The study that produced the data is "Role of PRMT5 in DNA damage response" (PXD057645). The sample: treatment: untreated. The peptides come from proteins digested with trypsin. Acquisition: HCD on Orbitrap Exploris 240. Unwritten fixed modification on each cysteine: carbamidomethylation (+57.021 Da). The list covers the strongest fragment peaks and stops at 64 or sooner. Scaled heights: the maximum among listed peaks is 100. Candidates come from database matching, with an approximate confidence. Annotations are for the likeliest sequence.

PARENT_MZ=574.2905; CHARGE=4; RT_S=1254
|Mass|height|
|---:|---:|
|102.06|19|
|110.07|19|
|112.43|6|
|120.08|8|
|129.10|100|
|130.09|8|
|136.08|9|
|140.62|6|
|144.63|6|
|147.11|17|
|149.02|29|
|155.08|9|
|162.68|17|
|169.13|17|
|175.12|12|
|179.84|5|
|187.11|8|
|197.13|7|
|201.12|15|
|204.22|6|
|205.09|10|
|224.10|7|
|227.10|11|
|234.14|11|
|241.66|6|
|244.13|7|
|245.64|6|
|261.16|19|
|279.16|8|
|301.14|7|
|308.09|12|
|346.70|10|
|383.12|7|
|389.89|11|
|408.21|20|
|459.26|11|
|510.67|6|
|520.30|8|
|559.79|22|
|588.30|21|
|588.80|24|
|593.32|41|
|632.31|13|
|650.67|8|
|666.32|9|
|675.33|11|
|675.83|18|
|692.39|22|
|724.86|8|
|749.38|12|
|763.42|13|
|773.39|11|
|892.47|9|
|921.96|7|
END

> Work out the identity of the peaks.
147.11 is y1 +K, 234.14 is y2 +S, 408.21 is y4 +SS, 593.32 is y6 +GK, 692.39 is y7 +V, 346.70 is y7++, 763.42 is y8 +A, 892.47 is y9 +E, 559.79 is y11++ +PE, 588.30 is y12++ +G, 675.33 is y14++ +SS, 724.86 is y15++ +V, 773.39 is y16++ +P, 749.38 is b6, 588.80 is b11++, 129.10 is y1-H2O, 130.09 is y1-NH3, 666.32 is y14-H2O++, 102.06 is imm E, 120.08 is imm F, 675.83 is y14++ M+1

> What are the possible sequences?
  KFSKEEPVSSGPEEAVGKSSSK - confident, 99%

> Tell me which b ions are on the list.
b6 and b11.

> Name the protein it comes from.
Nucleolar protein 56 (NOP56, O00567), residues 561 to 582.